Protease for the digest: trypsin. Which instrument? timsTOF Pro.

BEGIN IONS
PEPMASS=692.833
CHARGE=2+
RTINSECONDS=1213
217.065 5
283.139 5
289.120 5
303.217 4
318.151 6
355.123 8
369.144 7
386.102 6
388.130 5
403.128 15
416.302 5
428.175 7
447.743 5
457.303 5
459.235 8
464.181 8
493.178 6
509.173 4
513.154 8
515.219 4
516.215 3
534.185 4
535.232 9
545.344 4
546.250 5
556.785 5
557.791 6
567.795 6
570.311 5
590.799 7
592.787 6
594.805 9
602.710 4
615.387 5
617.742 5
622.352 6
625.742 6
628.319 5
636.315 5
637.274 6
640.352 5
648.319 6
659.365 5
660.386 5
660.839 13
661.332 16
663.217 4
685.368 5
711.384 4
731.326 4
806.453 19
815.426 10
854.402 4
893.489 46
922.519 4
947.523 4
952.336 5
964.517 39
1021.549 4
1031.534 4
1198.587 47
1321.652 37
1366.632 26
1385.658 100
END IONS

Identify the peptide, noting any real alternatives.
DASM(ox)ASFNELKR
ID confidence: secure

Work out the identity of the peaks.
1198.587: y10, 893.489: y7, 964.517: y8, 806.453: y6, 403.128: b4-H2O, 590.799: y10-H2O++, 952.336: b9-NH3, 416.302: y3, 545.344: y4, 303.217: y2